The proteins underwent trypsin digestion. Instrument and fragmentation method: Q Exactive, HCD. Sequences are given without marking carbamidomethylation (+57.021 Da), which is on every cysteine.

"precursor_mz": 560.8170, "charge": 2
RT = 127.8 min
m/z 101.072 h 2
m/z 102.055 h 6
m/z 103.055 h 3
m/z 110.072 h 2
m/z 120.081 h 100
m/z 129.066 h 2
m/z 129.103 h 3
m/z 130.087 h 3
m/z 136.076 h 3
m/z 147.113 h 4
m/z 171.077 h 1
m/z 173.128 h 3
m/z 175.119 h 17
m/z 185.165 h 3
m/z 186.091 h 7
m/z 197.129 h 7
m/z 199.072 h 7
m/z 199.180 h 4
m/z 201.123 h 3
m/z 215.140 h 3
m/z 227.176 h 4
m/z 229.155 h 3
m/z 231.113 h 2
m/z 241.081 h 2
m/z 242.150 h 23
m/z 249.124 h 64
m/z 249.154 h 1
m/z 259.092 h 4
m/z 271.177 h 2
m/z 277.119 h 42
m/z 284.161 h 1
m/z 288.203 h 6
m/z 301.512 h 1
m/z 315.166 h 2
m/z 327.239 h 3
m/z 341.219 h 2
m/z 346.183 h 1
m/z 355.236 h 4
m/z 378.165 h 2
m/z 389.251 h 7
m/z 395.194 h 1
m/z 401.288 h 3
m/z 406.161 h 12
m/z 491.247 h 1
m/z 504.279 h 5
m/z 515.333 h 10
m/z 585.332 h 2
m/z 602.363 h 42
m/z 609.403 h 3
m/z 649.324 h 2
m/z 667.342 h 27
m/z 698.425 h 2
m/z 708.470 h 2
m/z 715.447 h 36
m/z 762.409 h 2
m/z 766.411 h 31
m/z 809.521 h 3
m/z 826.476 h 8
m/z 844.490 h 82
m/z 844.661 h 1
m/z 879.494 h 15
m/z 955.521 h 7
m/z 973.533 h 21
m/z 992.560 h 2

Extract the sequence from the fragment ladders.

The precursor m/z of 560.8170 at charge 2+ translates to a neutral mass of 1119.619 Da.

y ladder (C-terminus first), start = water + proton (19.018):
y1 175.119: +156.101 = R
y3 389.251: +214.132 = a gap that fits L/I + T (order open)
y4 504.279: +115.028 = D
y5 667.342: +163.063 = Y
y6 766.411: +99.069 = V
y7 879.494: +113.083 = L/I
What remains between the final y ion and the whole peptide (MH+)? 241.13 = a gap that fits L/I + Q (order open)

b ions: N-terminus first, starting mass one proton (1.007):
b(n) 129.066: +128.059 = a gap that fits Q, or A + G (order open)
b(n) 242.150: +113.084 = L/I
b(n) 355.236: +113.086 = L/I

Reading, N- to C-terminus: <gap 128.059>LLVYD<gap 214.132>R (unresolved stretches are given as masses). L stands for leucine or isoleucine, which have the same mass.

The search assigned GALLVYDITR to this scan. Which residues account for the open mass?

- GA: calculated 128.059, observed 128.059
- IT: calculated 214.132, observed 214.132
Calculated mass 1119.629 Da; observed 1119.619 Da.

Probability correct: 85%
What each peak is: y1+ at 175.119 | y3+ at 389.251 | y4+ at 504.279 | y5+ at 667.342 | y6+ at 766.411 | y7+ at 879.494 | b2+ at 129.066 | b3+ at 242.150 | b4+ at 355.236 | a2+ at 101.072 | a4+ at 327.239 | internal VYD at 378.165 | immonium Y at 136.076